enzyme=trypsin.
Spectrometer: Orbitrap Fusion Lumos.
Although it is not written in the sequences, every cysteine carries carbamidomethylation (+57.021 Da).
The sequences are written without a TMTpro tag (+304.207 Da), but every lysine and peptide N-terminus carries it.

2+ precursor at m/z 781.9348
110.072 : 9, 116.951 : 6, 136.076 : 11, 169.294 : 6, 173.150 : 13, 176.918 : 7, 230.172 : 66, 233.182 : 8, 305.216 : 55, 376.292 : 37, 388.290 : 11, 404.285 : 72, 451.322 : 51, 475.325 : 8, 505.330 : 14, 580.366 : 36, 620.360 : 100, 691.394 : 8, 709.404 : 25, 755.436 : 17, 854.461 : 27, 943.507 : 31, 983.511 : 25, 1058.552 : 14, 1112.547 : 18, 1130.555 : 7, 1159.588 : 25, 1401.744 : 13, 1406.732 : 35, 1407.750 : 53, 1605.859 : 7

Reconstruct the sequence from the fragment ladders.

The neutral mass of the precursor (m/z 781.9348, 2+) is 1561.855 Da.

y series read C-terminus first; origin at water plus a proton (19.018):
y1 451.322: +432.304 = K(+304.21)
y2 580.366: +129.044 = E
y3 709.404: +129.038 = E
y5 943.507: +234.103 = a mass that would fit A + Y, or F + S, or H + P
y7 1159.588: +216.081 = a mass that would fit D + T, or E + S
End of the y ladder to MH+: 403.27 = V with the terminal +304.21

b series read N-terminus first; origin at a proton (1.007):
b1 404.285: +403.278 = V with the terminal +304.21
b2 505.330: +101.045 = T
b3 620.360: +115.030 = D
b5 854.461: +234.101 = a mass that would fit A + Y, or F + S, or H + P
b6 983.511: +129.050 = E
b7 1112.547: +129.036 = E
Gap between the last b ion and the whole peptide (MH+, less water): 432.30 = K(+304.21)

These steps get as far as VTD{234.101}EEK, leaving the gaps open.

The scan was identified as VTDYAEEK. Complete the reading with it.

234.101 Da is YA, whose residues add up to 234.100.
Calculated mass 1561.848 Da; observed 1561.855 Da.

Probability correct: 99%
Ions assigned:
| m/z | ion |
|---|---|
| 451.32 | y1 |
| 580.37 | y2 |
| 709.40 | y3 |
| 943.51 | y5 |
| 1159.59 | y7 |
| 404.29 | b1 |
| 505.33 | b2 |
| 620.36 | b3 |
| 854.46 | b5 |
| 983.51 | b6 |
| 1112.55 | b7 |
| 691.39 | y3-H2O |
| 376.29 | a1 |
| 136.08 | immonium Y |
| 305.22 | whole tag |